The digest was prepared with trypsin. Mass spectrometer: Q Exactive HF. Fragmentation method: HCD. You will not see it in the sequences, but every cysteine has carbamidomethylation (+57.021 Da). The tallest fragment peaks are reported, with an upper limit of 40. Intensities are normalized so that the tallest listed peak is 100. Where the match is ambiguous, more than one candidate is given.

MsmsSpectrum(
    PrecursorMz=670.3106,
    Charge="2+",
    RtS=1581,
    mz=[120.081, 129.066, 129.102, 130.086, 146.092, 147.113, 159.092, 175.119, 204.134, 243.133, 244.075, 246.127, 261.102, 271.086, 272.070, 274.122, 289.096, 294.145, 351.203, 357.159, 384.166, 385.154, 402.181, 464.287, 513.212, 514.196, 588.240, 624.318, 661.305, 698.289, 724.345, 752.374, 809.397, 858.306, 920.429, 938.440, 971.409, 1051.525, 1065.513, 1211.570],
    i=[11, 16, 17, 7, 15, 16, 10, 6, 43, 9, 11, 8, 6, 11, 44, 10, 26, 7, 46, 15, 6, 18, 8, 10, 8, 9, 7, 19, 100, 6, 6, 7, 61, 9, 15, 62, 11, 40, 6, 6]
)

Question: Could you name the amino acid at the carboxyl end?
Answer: Lysine (K).

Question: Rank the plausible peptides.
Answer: {"QCIEGQCIFGK": "confident, 99%"}

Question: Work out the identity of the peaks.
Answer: 147.113 y1 | 204.134 y2 | 351.203 y3 | 464.287 y4 | 624.318 y5 | 752.374 y6 | 809.397 y7 | 938.440 y8 | 1051.525 y9 | 289.096 b2 | 402.181 b3 | 588.240 b5 | 129.102 y1-H2O | 130.086 y1-NH3 | 920.429 y8-H2O | 271.086 b2-H2O | 272.070 b2-NH3 | 384.166 b3-H2O | 385.154 b3-NH3 | 513.212 b4-H2O | 514.196 b4-NH3 | 698.289 b6-H2O | 971.409 b8-H2O | 261.102 a2 | 661.305 precursor-H2O^2 | 243.133 internal IE | 246.127 internal CI-CO | 274.122 internal CI | 120.081 imm(F)